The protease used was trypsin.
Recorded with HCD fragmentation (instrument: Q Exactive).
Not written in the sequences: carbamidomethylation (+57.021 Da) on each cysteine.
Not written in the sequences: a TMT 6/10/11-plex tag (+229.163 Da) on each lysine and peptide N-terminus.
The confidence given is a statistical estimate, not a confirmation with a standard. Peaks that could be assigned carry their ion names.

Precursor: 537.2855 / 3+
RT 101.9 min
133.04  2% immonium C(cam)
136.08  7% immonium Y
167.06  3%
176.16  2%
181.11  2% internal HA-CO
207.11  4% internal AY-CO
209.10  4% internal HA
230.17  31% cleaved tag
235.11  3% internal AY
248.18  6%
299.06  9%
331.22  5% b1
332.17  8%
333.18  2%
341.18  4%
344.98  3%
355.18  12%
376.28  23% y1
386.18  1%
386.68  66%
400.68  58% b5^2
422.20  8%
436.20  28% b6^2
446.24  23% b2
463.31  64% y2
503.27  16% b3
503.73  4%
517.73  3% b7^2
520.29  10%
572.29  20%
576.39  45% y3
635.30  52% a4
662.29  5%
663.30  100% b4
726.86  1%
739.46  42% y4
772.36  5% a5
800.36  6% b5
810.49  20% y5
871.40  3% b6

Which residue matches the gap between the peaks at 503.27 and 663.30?
Subtraction gives 160.03, which matches the residue mass of cysteine (C) with carbamidomethylation (160.03).

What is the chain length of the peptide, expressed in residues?
Number of residues: 10.

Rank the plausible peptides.
TDGCHAYLSK (confidence 0.99)

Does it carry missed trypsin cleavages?
Zero missed sites.